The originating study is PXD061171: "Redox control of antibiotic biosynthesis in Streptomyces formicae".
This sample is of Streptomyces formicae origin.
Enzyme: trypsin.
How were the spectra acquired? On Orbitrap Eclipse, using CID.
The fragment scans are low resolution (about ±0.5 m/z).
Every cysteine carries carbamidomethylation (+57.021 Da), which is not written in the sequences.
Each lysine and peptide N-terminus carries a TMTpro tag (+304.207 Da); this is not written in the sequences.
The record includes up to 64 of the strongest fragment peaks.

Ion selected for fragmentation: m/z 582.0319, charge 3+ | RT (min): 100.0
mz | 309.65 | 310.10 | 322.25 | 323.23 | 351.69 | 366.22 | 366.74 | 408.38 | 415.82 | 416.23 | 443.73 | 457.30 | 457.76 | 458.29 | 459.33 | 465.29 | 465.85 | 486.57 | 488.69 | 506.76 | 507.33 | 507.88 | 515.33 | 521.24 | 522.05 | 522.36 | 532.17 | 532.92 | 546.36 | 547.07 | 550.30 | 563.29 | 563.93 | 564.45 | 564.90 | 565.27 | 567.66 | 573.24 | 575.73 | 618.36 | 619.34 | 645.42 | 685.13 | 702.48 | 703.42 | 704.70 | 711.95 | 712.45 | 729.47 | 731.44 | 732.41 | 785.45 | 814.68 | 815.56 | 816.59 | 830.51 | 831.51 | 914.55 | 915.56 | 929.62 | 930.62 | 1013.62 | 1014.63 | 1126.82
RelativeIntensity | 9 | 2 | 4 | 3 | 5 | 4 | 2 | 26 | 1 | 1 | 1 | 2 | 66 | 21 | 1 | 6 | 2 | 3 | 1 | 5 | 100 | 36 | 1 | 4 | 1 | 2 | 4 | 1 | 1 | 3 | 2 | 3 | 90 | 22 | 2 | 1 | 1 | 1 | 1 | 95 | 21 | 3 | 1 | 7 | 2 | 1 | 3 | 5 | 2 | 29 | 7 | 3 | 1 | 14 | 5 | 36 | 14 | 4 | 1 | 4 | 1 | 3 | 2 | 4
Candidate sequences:
#1 QVLGLVVLPQAFR: 99%
Intensity explained: 80%
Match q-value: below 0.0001
Species: Streptomyces formicae
Neutral mass: 1743.074 Da
Order not shown by the fragments: Q1-L3, Q10-A11
Assignments:
* 322.25 = y2
* 521.24 = y4
* 618.36 = y5
* 309.65 = y5(2+)
* 731.44 = y6
* 366.22 = y6(2+)
* 830.51 = y7
* 929.62 = y8
* 465.29 = y8(2+)
* 645.42 = b3
* 702.48 = b4
* 815.56 = b5
* 408.38 = b5(2+)
* 914.55 = b6
* 457.76 = b6(2+)
* 1013.62 = b7
* 507.33 = b7(2+)
* 1126.82 = b8
* 563.93 = b8(2+)
* 711.95 = b11(2+)
* 785.45 = b12(2+)
* 522.05 = y4+i
* 619.34 = y5+i
* 703.42 = b4+i
* 732.41 = y6+i
* 816.59 = b5+i
* 831.51 = y7+i
* 915.56 = b6+i
* 930.62 = y8+i
* 1014.63 = b7+i